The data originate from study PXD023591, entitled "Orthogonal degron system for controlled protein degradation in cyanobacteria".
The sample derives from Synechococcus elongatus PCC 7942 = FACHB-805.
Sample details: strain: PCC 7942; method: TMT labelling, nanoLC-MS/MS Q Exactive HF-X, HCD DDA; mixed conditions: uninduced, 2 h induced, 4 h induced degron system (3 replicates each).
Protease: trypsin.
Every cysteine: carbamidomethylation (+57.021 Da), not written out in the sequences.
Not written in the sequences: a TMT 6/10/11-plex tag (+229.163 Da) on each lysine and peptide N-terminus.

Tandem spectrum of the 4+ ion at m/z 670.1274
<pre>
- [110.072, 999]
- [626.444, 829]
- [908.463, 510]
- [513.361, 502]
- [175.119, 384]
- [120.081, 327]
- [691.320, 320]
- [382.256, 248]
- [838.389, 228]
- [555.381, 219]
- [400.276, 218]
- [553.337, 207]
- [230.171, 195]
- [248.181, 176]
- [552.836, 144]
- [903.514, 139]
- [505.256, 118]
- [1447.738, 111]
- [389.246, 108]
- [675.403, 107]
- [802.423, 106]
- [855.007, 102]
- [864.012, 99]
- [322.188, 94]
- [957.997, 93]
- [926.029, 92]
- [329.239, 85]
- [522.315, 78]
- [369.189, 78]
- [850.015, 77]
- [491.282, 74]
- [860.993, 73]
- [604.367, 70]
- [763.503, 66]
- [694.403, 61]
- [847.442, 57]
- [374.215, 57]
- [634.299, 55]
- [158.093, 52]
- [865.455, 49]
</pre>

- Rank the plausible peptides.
  VALLHVPDRPGIAASLFGEMAQR
Assignment confidence: very high, 99%
Lower-ranked matches: -

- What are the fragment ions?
  110.072 immonium H
120.081 immonium F
158.093 y1-NH3
175.119 y1
230.171 intact tag
329.239 b1
369.189 internal PDR
374.215 y3
382.256 b5++
400.276 b2
505.256 y4
513.361 b3
626.444 b4
634.299 y5
691.320 y6
763.503 b5
802.423 y15++
838.389 y7
855.007 b15-H2O++
864.012 b15++
908.463 y17++
957.997 y18++
1447.738 y14
Likely co-fragmented peptide: FNLAIDVIDRVPHLR (3+, m/z 669.73): b2 491.282, y4 522.315, b3 604.367, b4 675.403, b6 903.514